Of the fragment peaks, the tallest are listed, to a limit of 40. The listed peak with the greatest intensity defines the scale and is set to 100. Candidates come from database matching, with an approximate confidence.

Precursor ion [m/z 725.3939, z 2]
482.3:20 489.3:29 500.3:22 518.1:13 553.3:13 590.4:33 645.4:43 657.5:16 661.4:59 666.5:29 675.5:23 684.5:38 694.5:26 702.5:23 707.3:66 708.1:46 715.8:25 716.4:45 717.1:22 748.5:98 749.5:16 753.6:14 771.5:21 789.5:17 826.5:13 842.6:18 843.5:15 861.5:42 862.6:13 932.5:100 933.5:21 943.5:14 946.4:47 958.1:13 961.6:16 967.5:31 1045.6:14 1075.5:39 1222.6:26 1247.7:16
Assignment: TTTTIALSATDINK (firm)
Chemical formula: C61H108N16O24 | Precursor neutral mass: 1448.773 Da
Fragment annotation: 489.3 (y4) | 500.3 (b5-H2O) | 590.4 (y5) | 661.4 (y6) | 684.5 (b7-H2O) | 702.5 (b7) | 716.4 (parent-H2O 2+) | 748.5 (y7) | 749.5 (y7 iso1) | 771.5 (b8-H2O) | 789.5 (b8) | 842.6 (b9-H2O) | 861.5 (y8) | 862.6 (y8 iso1) | 932.5 (y9) | 933.5 (y9 iso1) | 943.5 (b10-H2O) | 961.6 (b10) | 1045.6 (y10) | 1247.7 (y12)

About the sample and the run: Species in the dataset: Bathymodiolus thermophilus and Bathymodiolus azoricus. Recorded for this sample: material: gill tissue. Enzyme used for proteolysis: trypsin. Low-resolution MS/MS; allow 0.5 m/z on fragment masses.